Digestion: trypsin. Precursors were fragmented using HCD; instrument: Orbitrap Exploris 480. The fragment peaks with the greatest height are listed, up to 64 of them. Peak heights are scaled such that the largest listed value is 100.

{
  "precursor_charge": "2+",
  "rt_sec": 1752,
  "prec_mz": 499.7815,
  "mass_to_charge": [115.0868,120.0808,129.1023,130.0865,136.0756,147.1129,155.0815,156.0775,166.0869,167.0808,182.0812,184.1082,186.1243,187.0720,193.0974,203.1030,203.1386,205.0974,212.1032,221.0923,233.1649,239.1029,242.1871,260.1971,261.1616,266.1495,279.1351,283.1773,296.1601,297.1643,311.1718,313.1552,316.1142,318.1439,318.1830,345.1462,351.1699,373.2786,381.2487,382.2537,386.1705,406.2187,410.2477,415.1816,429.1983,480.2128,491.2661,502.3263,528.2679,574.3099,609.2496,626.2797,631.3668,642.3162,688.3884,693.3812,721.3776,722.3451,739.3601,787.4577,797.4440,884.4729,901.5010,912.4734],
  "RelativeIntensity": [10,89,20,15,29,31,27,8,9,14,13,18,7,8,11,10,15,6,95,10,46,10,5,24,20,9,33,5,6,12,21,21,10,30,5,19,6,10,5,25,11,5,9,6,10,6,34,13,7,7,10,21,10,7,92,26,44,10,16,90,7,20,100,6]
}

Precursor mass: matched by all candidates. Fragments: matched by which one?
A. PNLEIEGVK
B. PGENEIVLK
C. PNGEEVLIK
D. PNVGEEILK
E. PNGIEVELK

Answer: D

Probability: 99%
Interpreted peaks:
- 147.1129: y1
- 260.1971: y2
- 373.2786: y3
- 502.3263: y4
- 631.3668: y5
- 688.3884: y6
- 787.4577: y7
- 901.5010: y8
- 212.1032: b2
- 311.1718: b3
- 626.2797: b6
- 739.3601: b7
- 129.1023: y1-H2O
- 130.0865: y1-NH3
- 242.1871: y2-H2O
- 884.4729: y8-NH3
- 351.1699: b4-NH3
- 480.2128: b5-NH3
- 609.2496: b6-NH3
- 184.1082: a2
- 283.1773: a3
- 491.2661: parent-NH3²⁺
- 187.0720: GE internal
- 316.1142: GEE internal
- 415.1816: VGEE internal
- 429.1983: GEEI internal